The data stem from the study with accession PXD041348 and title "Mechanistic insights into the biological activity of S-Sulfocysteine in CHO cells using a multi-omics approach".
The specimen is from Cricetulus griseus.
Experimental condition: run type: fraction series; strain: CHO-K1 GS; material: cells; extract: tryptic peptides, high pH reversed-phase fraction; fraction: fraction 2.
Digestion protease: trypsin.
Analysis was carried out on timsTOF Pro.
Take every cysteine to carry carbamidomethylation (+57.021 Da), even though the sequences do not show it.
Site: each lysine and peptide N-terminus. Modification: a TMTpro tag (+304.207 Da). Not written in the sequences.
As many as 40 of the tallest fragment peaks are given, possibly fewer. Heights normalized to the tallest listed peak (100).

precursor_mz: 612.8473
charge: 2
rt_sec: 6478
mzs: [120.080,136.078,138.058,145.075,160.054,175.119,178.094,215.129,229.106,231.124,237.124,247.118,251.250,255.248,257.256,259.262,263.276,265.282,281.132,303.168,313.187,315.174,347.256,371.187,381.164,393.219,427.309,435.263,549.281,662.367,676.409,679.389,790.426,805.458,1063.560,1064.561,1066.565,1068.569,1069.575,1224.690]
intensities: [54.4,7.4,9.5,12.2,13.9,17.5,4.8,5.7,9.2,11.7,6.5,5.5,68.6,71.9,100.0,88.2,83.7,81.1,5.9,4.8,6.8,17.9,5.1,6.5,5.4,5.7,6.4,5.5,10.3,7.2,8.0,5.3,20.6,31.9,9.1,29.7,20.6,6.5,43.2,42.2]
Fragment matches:
y_1 +R	175.119
y_3 +LF	435.263
y_5 +LQ	676.409
y_6 +E	805.458
b_2 +DE	549.281
b_3 +L	662.367
b_4 +Q	790.426
prec	1224.690
immonium F	120.080
Peptide: DELQLFR (likely, 65%); else another sequence or form (long shot, 35%)